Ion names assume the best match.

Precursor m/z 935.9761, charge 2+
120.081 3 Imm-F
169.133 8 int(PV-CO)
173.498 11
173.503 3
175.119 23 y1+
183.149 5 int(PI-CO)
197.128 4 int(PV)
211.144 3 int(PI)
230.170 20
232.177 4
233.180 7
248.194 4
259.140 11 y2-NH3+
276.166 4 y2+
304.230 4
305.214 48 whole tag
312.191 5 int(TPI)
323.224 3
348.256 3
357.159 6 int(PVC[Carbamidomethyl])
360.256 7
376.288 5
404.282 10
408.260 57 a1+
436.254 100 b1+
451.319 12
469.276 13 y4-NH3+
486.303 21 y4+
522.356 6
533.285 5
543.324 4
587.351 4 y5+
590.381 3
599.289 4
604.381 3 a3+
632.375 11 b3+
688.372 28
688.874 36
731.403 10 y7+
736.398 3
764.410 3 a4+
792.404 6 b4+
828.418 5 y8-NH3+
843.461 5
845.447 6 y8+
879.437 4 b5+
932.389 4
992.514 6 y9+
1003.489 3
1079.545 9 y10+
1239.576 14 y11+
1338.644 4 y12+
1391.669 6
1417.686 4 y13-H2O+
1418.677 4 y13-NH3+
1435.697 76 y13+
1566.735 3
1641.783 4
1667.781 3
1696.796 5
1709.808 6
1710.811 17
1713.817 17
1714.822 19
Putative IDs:
- [TMTpro]-MPVC[Carbamidomethyl]SFNGSTPITR	very strong, 99%
Monoisotopic mass: 1869.9402 Da; Precursor mass error: -1.4 ppm; Share of listed intensity explained: 64%; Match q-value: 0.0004; Protein: Reticulon-3 (Rtn3, Q6RJR6); Protein positions: 352-365; Observed mass: 1869.938 Da; Residues whose order the peaks leave open: G8-S9, P11-I12

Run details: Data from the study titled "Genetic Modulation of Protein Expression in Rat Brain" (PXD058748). The biological source of the sample is Rattus norvegicus. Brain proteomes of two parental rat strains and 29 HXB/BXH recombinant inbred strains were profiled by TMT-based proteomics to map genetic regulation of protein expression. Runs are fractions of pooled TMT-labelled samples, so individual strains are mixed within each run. Recorded for this sample: material: whole brain. Digestion was done with trypsin. Measured on Orbitrap Fusion (HCD).